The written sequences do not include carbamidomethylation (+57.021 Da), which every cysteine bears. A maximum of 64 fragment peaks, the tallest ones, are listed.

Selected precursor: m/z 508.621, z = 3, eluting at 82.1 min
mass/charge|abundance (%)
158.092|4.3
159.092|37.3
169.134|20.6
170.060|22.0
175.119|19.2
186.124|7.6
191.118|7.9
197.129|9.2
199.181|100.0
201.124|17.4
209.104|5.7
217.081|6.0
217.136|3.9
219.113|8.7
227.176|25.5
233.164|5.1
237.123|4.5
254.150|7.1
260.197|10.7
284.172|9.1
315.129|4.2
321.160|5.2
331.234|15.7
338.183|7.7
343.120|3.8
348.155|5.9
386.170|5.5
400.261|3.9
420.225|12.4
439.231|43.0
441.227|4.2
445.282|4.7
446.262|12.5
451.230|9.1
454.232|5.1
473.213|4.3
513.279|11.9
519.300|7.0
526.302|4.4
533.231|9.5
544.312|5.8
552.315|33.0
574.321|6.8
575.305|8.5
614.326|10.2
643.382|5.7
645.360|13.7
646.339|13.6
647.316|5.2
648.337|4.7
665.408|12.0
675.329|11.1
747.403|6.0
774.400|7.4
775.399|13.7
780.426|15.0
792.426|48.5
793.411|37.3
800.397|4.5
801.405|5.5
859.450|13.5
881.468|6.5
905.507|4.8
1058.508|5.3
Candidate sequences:
1. GKLTGSVTDLITYR: 99%
Modifications: none
Explained intensity: 23%
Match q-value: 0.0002
What each peak is:
- y1-NH3, 158.092
- y1, 175.119
- b2, 186.124
- y2-NH3, 321.160
- y2, 338.183
- b4, 400.261
- y3, 439.231
- b6-H2O, 526.302
- b6, 544.312
- y4, 552.315
- b7, 643.382
- y5, 665.408
- y6, 780.426
- b9, 859.450
- y7, 881.468
Probable second peptide in the scan: VAYHFGVPVGAEWTGTAHK/4 at m/z 507.51, with y2 284.172, y5 513.279, y6 614.326, b6 675.329, b7 774.400

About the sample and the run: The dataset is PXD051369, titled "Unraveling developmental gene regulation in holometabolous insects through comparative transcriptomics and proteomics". The origin of the sample is Bombyx mori. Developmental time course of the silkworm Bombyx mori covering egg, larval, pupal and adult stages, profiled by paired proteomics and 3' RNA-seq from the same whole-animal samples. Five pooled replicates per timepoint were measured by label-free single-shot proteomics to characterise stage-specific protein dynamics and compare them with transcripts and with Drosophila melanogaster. Conditions of this sample: material: whole animal; time: egg, freshly laid (white); stage: egg. Proteins were proteolysed with trypsin. Data were collected with HCD fragmentation on Orbitrap Exploris 480.